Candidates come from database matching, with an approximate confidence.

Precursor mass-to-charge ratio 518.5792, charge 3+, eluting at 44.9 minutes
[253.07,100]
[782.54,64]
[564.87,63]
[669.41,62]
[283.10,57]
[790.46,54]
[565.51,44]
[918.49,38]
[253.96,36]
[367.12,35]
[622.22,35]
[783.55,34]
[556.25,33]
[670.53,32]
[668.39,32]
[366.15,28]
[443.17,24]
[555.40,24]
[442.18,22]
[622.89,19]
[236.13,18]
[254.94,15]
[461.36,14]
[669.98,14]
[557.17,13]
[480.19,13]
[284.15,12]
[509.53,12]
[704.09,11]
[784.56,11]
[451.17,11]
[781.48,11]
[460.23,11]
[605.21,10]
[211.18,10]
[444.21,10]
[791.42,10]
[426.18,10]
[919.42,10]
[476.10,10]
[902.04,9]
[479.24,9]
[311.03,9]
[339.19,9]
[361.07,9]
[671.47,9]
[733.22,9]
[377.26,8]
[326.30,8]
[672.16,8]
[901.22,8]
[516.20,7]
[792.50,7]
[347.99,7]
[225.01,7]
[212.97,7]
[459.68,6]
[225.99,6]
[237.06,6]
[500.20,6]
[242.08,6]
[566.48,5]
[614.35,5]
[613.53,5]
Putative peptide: FYDPLQGKEDADR (confidence 99%)
PTMs: none; Chemical formula: C68H100N18O24; Calculated mass: 1552.7158 Da; Matched intensity: 31%; Backbone bonds with an ion: 10 of 12; Measured neutral mass: 1552.716 Da; Peptide ends: one end was not made by the enzyme; Residues the ladder does not order: A11-R13
Peak annotations:
[253.07,100] ?
[782.54,64] ?
[564.87,63] y10^2
[669.41,62] ?
[283.10,57] a2
[790.46,54] y7
[565.51,44] ?
[918.49,38] y8
[253.96,36] ?
[367.12,35] y6^2
[622.22,35] y11^2
[783.55,34] ?
[556.25,33] ?
[670.53,32] ?
[668.39,32] ?
[366.15,28] ?
[443.17,24] ?
[555.40,24] ?
[442.18,22] ?
[622.89,19] ?
[236.13,18] ?
[254.94,15] ?
[461.36,14] ?
[669.98,14] ?
[557.17,13] ?
[480.19,13] ?
[284.15,12] ?
[509.53,12] ?
[704.09,11] y12^2
[784.56,11] ?
[451.17,11] ?
[781.48,11] ?
[460.23,11] ?
[605.21,10] y5
[211.18,10] ?
[444.21,10] ?
[791.42,10] y7 isotope
[426.18,10] b3
[919.42,10] y8 isotope
[476.10,10] y4
[902.04,9] ?
[479.24,9] ?
[311.03,9] b2
[339.19,9] ?
[361.07,9] y3
[671.47,9] ?
[733.22,9] y6
[377.26,8] ?
[326.30,8] ?
[672.16,8] ?
[901.22,8] ?
[516.20,7] y9^2
[792.50,7] ?
[347.99,7] ?
[225.01,7] ?
[212.97,7] ?
[459.68,6] y8^2
[225.99,6] ?
[237.06,6] ?
[500.20,6] ?
[242.08,6] ?
[566.48,5] ?
[614.35,5] ?
[613.53,5] y11-H2O^2

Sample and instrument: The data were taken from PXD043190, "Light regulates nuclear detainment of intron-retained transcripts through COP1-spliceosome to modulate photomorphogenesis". The biological source of the sample is Arabidopsis thaliana. Peptides were generated by digestion with trypsin. Instrument used: Orbitrap Fusion. Fragmentation used: HCD. Expect fragment mass errors of up to 0.5 m/z.